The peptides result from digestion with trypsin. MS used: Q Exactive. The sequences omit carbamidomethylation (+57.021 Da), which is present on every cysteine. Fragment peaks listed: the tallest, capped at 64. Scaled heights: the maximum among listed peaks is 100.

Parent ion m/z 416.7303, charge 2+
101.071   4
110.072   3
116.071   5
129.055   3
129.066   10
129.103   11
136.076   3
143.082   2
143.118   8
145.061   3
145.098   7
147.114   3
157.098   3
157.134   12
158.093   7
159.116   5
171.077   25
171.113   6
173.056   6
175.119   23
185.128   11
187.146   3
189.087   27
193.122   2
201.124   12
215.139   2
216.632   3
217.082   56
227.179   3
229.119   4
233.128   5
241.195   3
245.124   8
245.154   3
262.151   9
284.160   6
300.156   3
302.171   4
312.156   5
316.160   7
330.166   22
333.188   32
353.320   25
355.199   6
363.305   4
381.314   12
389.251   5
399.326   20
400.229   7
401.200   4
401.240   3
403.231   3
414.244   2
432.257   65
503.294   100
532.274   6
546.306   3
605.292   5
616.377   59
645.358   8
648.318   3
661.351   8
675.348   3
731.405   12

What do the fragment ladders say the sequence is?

The precursor sits at m/z 416.7303 with charge 2+, so the neutral mass is 831.446 Da.

Starting from water plus a proton (19.018), the y series reads from the C-terminus:
y1 175.119: +156.101 = R
y2 262.151: +87.032 = S
y3 333.188: +71.037 = A
y4 432.257: +99.069 = V
y5 503.294: +71.037 = A
y6 616.377: +113.083 = L/I
y7 731.405: +115.028 = D
Difference between MH+ and the last y ion: 101.05 = T

b series, N-terminal residue first, counted from a proton (1.007):
b2 217.082: +216.075 = a gap that may be D + T, or E + S (this step gives no order)
b3 330.166: +113.084 = L/I
b4 401.200: +71.034 = A

For the matched peptide, TDLAVASR, the calculated mass is 831.445 Da. The mass differences alone cannot distinguish L from I.

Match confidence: near certain
Peaks accounted for: 143.118 [internal AV-CO], 157.134 [internal LA-CO], 158.093 [y1-NH3], 171.113 [internal AV], 175.119 [y1], 185.128 [internal LA], 189.087 [a2], 201.124 [internal DL-CO], 216.632 [y4 2+], 217.082 [b2], 229.119 [internal DL], 245.124 [y2-NH3], 262.151 [y2], 300.156 [internal DLA], 302.171 [a3], 312.156 [b3-H2O], 316.160 [y3-NH3], 330.166 [b3], 333.188 [y3], 401.200 [b4], 414.244 [y4-H2O], 432.257 [y4], 503.294 [y5], 616.377 [y6], 731.405 [y7]